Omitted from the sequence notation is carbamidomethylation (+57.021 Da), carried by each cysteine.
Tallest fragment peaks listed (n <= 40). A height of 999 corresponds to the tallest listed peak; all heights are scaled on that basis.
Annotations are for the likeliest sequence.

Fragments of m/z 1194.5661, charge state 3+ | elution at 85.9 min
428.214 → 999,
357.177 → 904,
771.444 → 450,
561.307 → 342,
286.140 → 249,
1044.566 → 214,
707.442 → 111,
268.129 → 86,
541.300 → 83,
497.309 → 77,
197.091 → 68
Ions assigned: 561.307: y5+; 771.444: y7+ +PL; 286.140: b3+ +[Acetyl]-ATA; 357.177: b4+ +A; 428.214: b5+ +A; 541.300: b6+ +I; 497.309: y5-CH4SO+; 707.442: y7-CH4SO+; 197.091: b2-H2O+; 268.129: b3-H2O+
Sequences that fit:
* [Acetyl]-ATAAAIPTTTVQSFENDM[Oxidation]ATDGGSAASSVPLPAVM[Oxidation]K, 0.60
* something else, 0.40

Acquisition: Species sampled: Solanum lycopersicum. Conditions of this sample: strain: Micro-Tom; material: stamens from 10 mm floral buds. Enzymatic digestion was performed using trypsin. Data acquired on Q Exactive.